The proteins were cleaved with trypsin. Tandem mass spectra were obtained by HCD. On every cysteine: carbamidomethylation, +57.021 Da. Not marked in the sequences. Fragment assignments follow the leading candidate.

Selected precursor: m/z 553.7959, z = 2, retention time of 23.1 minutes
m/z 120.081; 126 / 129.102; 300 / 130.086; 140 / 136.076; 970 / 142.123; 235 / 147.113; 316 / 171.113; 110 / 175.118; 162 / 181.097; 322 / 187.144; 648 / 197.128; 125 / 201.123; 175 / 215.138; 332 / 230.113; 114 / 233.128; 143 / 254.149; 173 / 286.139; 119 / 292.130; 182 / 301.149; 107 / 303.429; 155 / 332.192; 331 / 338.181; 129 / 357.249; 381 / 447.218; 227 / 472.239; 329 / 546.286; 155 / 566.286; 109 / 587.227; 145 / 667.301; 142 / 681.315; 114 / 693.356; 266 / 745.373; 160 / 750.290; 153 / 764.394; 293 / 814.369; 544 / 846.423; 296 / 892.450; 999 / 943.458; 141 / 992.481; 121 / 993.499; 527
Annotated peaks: {"y1": 147.113, "y3": 332.192, "y4": 447.218, "y5": 546.286, "y6": 693.356, "y7": 764.394, "y9": 892.450, "y10": 993.499, "b2": 215.138, "y1-H2O": 129.102, "y1-NH3": 130.086, "b2-H2O": 197.128, "b3-H2O": 254.149, "b10-NH3": 943.458, "a2": 187.144, "internal TGA": 230.113, "internal TGAA": 301.149, "imm F": 120.081}
Proposed peptide: ITGAAFVDGQK, firm, 99%
PTMs: none
Bond coverage: 8 of 10
Observed mass: 1105.577 Da
Stretches of unproven order: G3-A4, G9-Q10